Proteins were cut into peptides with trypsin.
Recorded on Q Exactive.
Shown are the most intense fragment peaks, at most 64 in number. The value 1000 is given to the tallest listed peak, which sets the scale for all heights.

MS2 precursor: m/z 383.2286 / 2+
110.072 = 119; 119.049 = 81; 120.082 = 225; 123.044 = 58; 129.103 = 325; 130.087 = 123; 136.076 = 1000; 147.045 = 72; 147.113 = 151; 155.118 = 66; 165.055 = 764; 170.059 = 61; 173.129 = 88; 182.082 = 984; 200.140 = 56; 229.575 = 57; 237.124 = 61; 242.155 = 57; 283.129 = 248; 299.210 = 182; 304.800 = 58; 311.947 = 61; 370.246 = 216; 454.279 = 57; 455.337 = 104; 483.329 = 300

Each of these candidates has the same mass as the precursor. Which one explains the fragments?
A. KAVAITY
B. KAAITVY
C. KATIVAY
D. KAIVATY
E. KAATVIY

Chosen: A (KAVAITY). b and y ion matches: 6 for A, 2 for B, 2 for C, 4 for D and 2 for E.

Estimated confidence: almost certain
Annotation:
  136.076 imm. Y
  182.082 y1+
  200.140 b2+
  283.129 y2+
  299.210 b3+
  370.246 b4+
  455.337 a5+
  483.329 b5+